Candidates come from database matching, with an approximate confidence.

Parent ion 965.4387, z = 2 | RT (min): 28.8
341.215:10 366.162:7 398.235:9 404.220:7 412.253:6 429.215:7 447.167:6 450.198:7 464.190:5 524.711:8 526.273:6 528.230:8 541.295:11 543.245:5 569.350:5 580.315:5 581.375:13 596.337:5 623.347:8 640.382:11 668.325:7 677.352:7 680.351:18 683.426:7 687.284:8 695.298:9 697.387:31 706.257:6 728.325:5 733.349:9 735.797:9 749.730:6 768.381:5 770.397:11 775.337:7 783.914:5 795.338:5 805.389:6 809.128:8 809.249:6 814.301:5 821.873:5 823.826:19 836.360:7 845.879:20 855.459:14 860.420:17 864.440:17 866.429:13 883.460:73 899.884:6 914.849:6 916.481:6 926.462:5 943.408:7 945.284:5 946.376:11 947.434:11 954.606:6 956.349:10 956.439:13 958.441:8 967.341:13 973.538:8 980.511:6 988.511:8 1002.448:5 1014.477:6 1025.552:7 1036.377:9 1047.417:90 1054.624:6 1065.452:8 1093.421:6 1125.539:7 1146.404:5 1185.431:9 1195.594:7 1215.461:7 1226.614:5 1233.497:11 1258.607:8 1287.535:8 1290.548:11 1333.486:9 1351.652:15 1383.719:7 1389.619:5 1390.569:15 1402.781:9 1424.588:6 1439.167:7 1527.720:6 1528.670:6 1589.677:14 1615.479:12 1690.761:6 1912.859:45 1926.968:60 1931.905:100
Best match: QIVAEVGWPTGGGNGC(cam)GDR, strong, 90%
Mods: carbamidomethylation on C16
Calculated monoisotopic mass: 1928.8799 Da
Precursor mass error: -8.8 ppm
Matched intensity: 29%
Cleavages seen: 8 of 18
Neutral mass: 1928.863 Da
Ions assigned:
341.215  b3
412.253  b4
541.295  b5
623.347  b6-NH3
680.351  b7-NH3
695.298  y14^2
697.387  b7
795.338  y16^2
836.360  y17-NH3^2
866.429  b8-NH3
883.460  b8
956.439  p-H2O^2
980.511  b9
1047.417  y11
1195.594  b12
1233.497  y12
1290.548  y13
1389.619  y14
1589.677  y16
Further peaks fit a co-eluting peptide: TTYYPTTSVSQAVQEVR, charge 2, m/z 965.48; its peaks: b3 366.162, y8 916.481, b9 1014.477, b14 1527.720

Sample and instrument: The sample comes from Periconia digitata. Sample details: strain: Y3 (CNCM I-4278); material: mycelium. Digest: trypsin. The instrument was timsTOF Pro.